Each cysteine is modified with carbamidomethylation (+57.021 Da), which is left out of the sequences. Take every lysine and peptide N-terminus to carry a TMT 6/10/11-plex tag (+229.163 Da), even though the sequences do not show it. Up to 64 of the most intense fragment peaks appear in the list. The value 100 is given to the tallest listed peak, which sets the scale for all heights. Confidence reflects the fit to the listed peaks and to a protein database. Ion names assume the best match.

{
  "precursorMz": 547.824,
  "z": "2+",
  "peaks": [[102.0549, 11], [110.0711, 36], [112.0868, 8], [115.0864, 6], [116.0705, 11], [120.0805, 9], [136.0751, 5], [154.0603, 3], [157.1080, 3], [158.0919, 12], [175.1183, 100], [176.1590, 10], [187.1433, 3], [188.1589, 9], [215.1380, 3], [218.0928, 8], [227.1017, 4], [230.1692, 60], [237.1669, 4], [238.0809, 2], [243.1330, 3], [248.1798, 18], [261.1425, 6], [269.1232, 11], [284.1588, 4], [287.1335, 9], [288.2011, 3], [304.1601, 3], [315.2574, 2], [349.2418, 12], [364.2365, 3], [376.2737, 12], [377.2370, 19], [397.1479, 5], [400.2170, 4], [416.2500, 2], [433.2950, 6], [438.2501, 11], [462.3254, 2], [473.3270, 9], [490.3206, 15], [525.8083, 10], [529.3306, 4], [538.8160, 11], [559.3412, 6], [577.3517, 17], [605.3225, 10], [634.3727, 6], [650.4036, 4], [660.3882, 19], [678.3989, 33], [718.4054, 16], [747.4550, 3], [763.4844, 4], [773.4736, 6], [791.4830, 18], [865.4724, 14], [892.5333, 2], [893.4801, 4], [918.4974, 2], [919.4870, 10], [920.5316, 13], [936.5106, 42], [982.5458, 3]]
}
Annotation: y_1 175.12 | y_2 304.16 | y_5 605.32 | y_6 718.41 | b_1 377.24 | b_2 490.32 | b_3 577.35 | b_4 678.40 | b_5 791.48 | b_6 920.53 | y_1-H2O 157.11 | y_1-NH3 158.09 | y_2-NH3 287.13 | y_3-NH3 400.22 | b_3-H2O 559.34 | b_4-H2O 660.39 | b_5-H2O 773.47 | a_1 349.24 | a_2 462.33 | a_4 650.40 | a_5 763.48 | a_6 892.53 | prec-H2O 2+ 538.82 | int TL-CO 187.14 | int TL 215.14 | int LE 243.13 | E immonium 102.05 | R-NH3 immonium 112.09 | F immonium 120.08 | intact tag 230.17
Candidates:
1) FLSTLER [98%]
PTMs: only the fixed ones; Chemical formula: C47[13C]4H84N11[15N]O14; Monoisotopic mass: 1093.6334 Da; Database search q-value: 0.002; Taxon: Nematostella vectensis; Precursor neutral mass: 1093.633 Da; Order not fixed by the main ion series: none

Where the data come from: The sample was taken from Nematostella vectensis. Sample conditions: material: decellularized mesoglea (extracellular matrix). Peptides were produced with trypsin as the protease. Run on Q Exactive.